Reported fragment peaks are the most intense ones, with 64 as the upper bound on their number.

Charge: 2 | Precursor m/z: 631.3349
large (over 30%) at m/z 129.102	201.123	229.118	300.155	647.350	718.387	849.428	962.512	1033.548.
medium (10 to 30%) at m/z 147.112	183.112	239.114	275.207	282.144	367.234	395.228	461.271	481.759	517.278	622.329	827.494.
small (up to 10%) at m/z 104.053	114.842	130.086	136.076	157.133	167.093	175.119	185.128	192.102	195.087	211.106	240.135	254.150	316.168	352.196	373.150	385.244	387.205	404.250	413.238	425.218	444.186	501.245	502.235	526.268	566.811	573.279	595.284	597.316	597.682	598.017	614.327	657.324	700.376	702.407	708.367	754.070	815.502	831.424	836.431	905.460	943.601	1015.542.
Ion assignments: 147.112 y1, 275.207 y2, 404.250 y3, 461.271 y4, 647.350 y5, 718.387 y6, 849.428 y7, 425.218 y7^2, 962.512 y8, 481.759 y8^2, 1033.548 y9, 517.278 y9^2, 566.811 y10^2, 229.118 b2, 300.155 b3, 413.238 b4, 129.102 y1-H2O, 130.086 y1-NH3, 700.376 y6-H2O, 831.424 y7-H2O, 1015.542 y9-H2O, 211.106 b2-H2O, 282.144 b3-H2O, 395.228 b4-H2O, 526.268 b5-H2O, 201.123 a2, 385.244 a4, 622.329 parent-H2O^2, 157.133 internal AL-CO, 185.128 internal AL, 316.168 internal ALM, 373.150 internal WGE, 387.205 internal ALMA, 444.186 internal AWGE, 501.245 internal WGEK, 104.053 immonium M
Ranking:
#1 EVALMAWGEKK, 0.99
Modified residues: none | Precursor error: +1.3 ppm | Share of listed intensity explained: 84% | Bonds covered: 10 of 10 | Order not fixed by the main ion series: none
Likely also present: THLNELQLKINEALKK/3 at m/z 631.37, with 239.114 b2, 352.196 b3, 595.284 b5, 708.367 b6, 815.502 y7

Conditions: Source species: Akkermansia muciniphila ATCC BAA-835. Cell pellets lysed by sonication in Tris buffer, proteins reduced, alkylated and trypsin digested; peptides analysed by nanoLC-MS/MS on an nLC1000 with an Orbitrap Exploris 480. The protease used was trypsin. Fragmentation was carried out by HCD, with Orbitrap Exploris 480 as the instrument.